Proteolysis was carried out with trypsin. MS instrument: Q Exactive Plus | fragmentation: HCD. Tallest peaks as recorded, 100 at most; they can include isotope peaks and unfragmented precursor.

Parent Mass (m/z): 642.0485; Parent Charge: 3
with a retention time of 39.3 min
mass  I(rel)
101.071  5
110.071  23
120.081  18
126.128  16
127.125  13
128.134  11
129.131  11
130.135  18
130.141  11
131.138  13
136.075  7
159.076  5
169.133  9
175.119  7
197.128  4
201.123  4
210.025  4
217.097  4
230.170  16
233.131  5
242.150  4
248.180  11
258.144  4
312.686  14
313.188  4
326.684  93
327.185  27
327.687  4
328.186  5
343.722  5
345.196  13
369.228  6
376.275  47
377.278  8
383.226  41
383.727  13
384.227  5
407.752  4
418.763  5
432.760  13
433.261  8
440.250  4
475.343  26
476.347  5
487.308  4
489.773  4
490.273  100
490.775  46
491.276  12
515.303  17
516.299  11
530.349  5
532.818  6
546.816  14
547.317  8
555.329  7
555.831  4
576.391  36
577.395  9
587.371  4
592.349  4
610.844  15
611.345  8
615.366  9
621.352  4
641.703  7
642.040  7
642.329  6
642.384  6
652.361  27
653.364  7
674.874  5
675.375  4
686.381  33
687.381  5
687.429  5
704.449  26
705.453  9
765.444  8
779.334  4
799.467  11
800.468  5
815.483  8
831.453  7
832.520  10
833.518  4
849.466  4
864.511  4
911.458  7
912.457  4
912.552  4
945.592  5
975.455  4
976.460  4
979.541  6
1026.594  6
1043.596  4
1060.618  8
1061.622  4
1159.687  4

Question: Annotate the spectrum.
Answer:
m/z 101.071: imm Q
m/z 110.071: imm H
m/z 126.128: tag reporter
m/z 127.125: tag reporter
m/z 128.134: tag reporter
m/z 129.131: tag reporter
m/z 130.135: tag reporter
m/z 130.141: tag reporter
m/z 131.138: tag reporter
m/z 201.123: int TV
m/z 230.170: intact tag
m/z 242.150: int LQ
m/z 326.684: b(4)^2
m/z 327.185: b(4)^2 13C
m/z 327.687: b(4)^2 13C2
m/z 328.186: int IVD
m/z 343.722: y(4)-H2O^2
m/z 345.196: b(1)
m/z 376.275: y(1)
m/z 377.278: y(1) 13C
m/z 383.226: b(5)^2
m/z 383.727: b(5)^2 13C
m/z 384.227: b(5)^2 13C2
m/z 407.752: y(5)-H2O^2
m/z 432.760: b(6)^2
m/z 433.261: b(6)^2 13C
m/z 475.343: y(2)
m/z 476.347: y(2) 13C
m/z 487.308: a(3)
m/z 490.273: b(7)^2
m/z 490.775: b(7)^2 13C
m/z 491.276: b(7)^2 13C2
m/z 515.303: b(3)
m/z 546.816: b(8)^2
m/z 547.317: b(8)^2 13C
m/z 576.391: y(3)
m/z 577.395: y(3) 13C
m/z 610.844: b(9)^2
m/z 611.345: b(9)^2 13C
m/z 652.361: b(4)
m/z 653.364: b(4) 13C
m/z 674.874: b(10)^2
m/z 675.375: b(10)^2 13C
m/z 687.429: y(4)-NH3
m/z 704.449: y(4)
m/z 705.453: y(4) 13C
m/z 765.444: b(5)
m/z 815.483: y(5)-NH3
m/z 864.511: b(6)
m/z 945.592: y(6)
m/z 979.541: b(7)
m/z 1043.596: y(7)-NH3
m/z 1060.618: y(7)
m/z 1061.622: y(7) 13C
m/z 1159.687: y(8)

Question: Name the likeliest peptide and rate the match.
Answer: [+229.1629]-N[+0.9840]GIHIVDLQQTVK[+229.1629] 99%

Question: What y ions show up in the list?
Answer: y1, y2, y3, y4, y6, y7 and y8.